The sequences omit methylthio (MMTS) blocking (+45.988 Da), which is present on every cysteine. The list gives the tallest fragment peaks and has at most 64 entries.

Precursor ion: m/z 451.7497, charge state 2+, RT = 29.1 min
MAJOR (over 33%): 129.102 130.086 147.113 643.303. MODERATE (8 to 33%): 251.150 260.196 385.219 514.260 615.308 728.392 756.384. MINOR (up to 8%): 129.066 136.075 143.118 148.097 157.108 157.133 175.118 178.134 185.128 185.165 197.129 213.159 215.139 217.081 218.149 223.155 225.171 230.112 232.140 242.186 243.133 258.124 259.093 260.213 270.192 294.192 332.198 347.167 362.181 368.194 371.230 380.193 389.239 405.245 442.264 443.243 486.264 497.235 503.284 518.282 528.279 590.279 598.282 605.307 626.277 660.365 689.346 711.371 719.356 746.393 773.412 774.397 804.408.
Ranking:
- RIDEELK | toss-up, 50%
- RLDEELK | toss-up, 50%
The sequence fits with Ile and with Leu.
Observed mass: 901.485 Da
Fragment assignments (best match): y1-H2O (129.102), y1-NH3 (130.086), y1 (147.113), int EL-CO (215.139), y2-H2O (242.186), int EL (243.133), int EE (259.093), y2 (260.196), b2 (270.192), b3-NH3 (368.194), y3-H2O (371.230), b3 (385.219), y3 (389.239), a4 (486.264), b4-NH3 (497.235), b4 (514.260), y4 (518.282), a5 (615.308), b5-NH3 (626.277), b5 (643.303), a6 (728.392), y6 (746.393), b6 (756.384)

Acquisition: The sample analysed here came from Marchantia polymorpha. Protein cleavage by trypsin. Instrument used: Orbitrap Exploris 480. Fragmentation used: HCD.